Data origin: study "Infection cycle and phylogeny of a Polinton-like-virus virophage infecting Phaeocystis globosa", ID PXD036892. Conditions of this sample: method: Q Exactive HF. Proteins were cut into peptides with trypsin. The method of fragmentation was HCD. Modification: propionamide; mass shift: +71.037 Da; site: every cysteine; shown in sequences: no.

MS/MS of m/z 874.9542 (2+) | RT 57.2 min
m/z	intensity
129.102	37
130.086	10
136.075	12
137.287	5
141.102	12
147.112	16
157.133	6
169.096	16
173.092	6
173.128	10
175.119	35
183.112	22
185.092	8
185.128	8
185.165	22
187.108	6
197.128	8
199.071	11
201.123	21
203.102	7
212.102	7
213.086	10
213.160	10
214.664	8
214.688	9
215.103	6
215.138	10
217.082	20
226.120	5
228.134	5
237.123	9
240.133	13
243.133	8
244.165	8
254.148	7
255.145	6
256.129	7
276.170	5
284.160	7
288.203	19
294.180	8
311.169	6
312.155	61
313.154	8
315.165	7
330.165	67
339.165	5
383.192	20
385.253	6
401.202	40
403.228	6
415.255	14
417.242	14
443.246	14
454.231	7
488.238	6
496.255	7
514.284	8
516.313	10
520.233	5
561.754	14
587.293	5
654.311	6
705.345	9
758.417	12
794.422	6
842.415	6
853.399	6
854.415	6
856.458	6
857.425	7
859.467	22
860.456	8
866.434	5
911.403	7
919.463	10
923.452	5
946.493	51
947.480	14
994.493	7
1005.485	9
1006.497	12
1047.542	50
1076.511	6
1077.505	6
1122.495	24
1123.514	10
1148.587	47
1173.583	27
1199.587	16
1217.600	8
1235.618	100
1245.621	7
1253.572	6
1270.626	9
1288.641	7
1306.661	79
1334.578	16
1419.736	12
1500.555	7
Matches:
  ISEIASTTSTNQVELR (99%)
Chemical formula: C72H125N21O29
Theoretical neutral mass: 1747.8952 Da
Precursor error: -0.8 ppm
Matched intensity: 56%
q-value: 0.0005
From protein: Uncharacterized protein (PANT1444_LOCUS10810, A0A7S0EMQ4)
Order not shown by the fragments: I1-S2, N11-Q12
Peak annotations: 157.133 (int IA-CO); 173.128 (a2); 175.119 (y1); 183.112 (b2-H2O); 185.092 (int TT-H2O); 185.128 (int IA); 199.071 (int SE-H2O); 201.123 (b2); 203.102 (int TT); 215.138 (int EI-CO); 217.082 (int SE); 228.134 (int QV); 243.133 (int EI); 288.203 (y2); 312.155 (b3-H2O); 330.165 (b3); 401.202 (int SEIA); 415.255 (a4); 417.242 (y3); 443.246 (b4); 514.284 (b5); 516.313 (y4); 758.417 (y6); 859.467 (y7); 866.434 (parent-NH3++); 946.493 (y8); 1047.542 (y9); 1148.587 (y10); 1217.600 (y11-H2O); 1235.618 (y11); 1288.641 (y12-H2O); 1306.661 (y12); 1419.736 (y13)